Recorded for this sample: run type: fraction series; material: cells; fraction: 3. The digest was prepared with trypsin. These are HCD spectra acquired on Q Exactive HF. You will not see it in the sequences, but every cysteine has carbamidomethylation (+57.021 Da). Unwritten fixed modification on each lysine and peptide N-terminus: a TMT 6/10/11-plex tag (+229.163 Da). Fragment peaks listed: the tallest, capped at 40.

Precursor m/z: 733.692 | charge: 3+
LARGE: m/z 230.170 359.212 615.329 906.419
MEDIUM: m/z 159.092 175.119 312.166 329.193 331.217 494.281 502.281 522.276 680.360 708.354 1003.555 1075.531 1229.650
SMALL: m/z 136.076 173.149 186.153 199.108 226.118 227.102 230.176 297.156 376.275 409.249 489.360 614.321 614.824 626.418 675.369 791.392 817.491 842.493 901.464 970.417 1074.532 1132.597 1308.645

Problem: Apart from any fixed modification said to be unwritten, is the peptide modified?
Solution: Yes, record oxidation on M4.

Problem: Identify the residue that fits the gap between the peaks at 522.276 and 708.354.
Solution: The spacing of 186.078 matches tryptophan (W), whose residue mass is 186.079.

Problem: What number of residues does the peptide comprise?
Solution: It contains 14 residues.

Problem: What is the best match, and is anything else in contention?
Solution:
  EYWM[Oxidation]DPEGEMKPGR 99%

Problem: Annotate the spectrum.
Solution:
- y9++, 615.329
- b5-CH4SO, 906.419
- whole tag, 230.170
- b1, 359.212
- b2, 522.276
- a3, 680.360
- y3, 329.193
- y7++, 502.281
- a1, 331.217
- a2, 494.281
- y9, 1229.650
- b3, 708.354
- y1, 175.119
- y3-NH3, 312.166
- y7, 1003.555
- immonium W, 159.092
- y5++, 409.249
- internal PEGEMK, 901.464
- internal PE-CO, 199.108
- internal PE, 227.102
- b4-CH4SO, 791.392
- internal GEMK, 675.369
- y8, 1132.597
- y5, 817.491
- immonium Y, 136.076
- b5, 970.417

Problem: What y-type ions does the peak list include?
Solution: y1, y3, y5, y7, y8 and y9.